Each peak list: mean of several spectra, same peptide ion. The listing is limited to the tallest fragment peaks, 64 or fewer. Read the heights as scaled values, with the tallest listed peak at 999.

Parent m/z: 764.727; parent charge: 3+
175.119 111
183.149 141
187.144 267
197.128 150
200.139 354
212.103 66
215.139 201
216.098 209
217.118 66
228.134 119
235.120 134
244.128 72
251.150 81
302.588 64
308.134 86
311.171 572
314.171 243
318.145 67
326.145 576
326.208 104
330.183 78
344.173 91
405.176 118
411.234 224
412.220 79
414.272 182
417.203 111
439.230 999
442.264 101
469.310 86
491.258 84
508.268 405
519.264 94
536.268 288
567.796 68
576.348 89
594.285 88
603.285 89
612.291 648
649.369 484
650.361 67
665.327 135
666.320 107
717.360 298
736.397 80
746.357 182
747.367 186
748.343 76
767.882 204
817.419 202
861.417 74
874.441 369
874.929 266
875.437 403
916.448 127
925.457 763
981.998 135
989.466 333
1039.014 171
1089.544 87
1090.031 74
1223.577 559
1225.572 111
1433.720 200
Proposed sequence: ITNITDVTPIPHNGC(cam)R(hex)PPK (confidence 90%)
Modifications: carbamidomethylation on C15 and a hexose on R16
Molecular formula: C98H162N28O33S
Source protein: Small ribosomal subunit protein uS11 (rpsK, P0A7R9)
Protein positions: 107-125
Taxon: Escherichia coli
Peak labels: 330.18 y4++ | 875.44 y14++ | 1090.03 y18++ | 215.14 b2 | 442.26 b4 | 817.42 b15++ | 197.13 b2-H2O | 311.17 b3-H2O | 187.14 a2 | 414.27 a4

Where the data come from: Organism(s): Escherichia coli. MS/MS fragmentation: HCD.